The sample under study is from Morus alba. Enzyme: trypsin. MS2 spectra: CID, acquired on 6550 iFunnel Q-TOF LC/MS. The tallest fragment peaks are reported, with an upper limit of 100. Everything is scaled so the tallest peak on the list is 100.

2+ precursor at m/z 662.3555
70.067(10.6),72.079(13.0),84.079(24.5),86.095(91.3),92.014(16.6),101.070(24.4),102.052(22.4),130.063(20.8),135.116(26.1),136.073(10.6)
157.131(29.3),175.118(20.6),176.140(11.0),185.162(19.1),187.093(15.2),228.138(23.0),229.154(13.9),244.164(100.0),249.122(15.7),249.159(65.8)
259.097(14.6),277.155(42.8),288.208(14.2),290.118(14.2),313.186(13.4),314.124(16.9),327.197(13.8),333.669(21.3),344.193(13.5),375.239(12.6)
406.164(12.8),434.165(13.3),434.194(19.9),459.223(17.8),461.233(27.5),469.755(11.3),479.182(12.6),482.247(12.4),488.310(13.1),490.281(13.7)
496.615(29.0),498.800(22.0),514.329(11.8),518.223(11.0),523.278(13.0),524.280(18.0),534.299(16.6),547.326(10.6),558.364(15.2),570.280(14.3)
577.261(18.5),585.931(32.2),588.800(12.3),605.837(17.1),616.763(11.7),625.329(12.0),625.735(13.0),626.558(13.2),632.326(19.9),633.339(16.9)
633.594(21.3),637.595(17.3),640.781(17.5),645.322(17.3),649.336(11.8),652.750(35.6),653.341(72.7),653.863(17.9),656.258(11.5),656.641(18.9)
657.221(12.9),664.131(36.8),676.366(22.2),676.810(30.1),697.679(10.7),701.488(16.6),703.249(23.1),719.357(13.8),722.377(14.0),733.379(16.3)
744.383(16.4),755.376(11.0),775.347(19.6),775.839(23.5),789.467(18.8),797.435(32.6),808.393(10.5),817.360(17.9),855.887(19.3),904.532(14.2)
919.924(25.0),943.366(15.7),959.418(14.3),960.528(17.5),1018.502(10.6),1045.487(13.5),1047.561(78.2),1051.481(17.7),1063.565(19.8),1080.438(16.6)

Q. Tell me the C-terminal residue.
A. Arginine (R)

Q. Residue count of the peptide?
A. It contains 12 residues.

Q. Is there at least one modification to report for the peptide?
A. No, none.

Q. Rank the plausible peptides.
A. LYSGNLGMISLR
Estimated confidence: very strong
Competing matches: none in contention

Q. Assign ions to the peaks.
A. 86.095 = Imm-L/I | 136.073 = Imm-Y | 175.118 = y(1) | 249.159 = a(2) | 277.155 = b(2) | 288.208 = y(2) | 375.239 = y(3) | 488.310 = y(4) | 518.223 = b(5)-NH3 | 524.280 = y(10)++ | 653.341 = precursor-H2O++ | 789.467 = y(7) | 960.528 = y(9) | 1018.502 = b(10)-H2O | 1047.561 = y(10)

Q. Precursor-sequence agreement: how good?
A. Using the theoretical m/z of 662.3581, one obtains an error of -3.9 ppm.

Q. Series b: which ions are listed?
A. b2.